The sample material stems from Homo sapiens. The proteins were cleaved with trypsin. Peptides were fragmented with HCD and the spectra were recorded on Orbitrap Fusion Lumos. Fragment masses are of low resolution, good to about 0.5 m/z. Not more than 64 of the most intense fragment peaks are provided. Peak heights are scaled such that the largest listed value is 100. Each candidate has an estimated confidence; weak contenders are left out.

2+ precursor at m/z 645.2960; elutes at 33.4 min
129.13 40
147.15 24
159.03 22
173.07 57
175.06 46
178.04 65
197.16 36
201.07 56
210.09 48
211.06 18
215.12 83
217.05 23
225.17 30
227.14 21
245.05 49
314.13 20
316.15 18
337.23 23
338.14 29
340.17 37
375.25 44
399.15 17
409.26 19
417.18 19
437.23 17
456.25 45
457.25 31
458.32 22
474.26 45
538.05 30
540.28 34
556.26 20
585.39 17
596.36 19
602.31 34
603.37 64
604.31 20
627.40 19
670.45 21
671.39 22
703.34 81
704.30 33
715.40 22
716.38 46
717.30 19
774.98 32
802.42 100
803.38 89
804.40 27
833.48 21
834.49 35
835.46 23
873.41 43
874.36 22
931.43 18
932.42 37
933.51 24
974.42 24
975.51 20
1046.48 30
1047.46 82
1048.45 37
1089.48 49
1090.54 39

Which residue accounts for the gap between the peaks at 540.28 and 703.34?
Observed difference: 163.06. Matching residue: tyrosine (Y). Residue mass: 163.06.

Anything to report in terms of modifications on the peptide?
No modification to report.

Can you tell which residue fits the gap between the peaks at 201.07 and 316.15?
The residue mass of aspartate (D) is 115.03, which matches the gap of 115.08.

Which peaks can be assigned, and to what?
{"y1 +R": 175.06, "y4 +YCV": 540.28, "y5 +Y": 703.34, "y6 +V": 802.42, "y7 +A": 873.41, "y7^2+": 437.23, "y8 +T": 974.42, "y9 +D": 1089.48, "b2 +AE": 201.07, "b3 +D": 316.15, "b4 +T": 417.18, "b4-18": 399.15, "a2": 173.07, "y5 isotope": 704.30, "y7 isotope": 874.36, "y9 isotope": 1090.54}

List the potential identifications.
AEDTAVYYCVR (prob. 99%)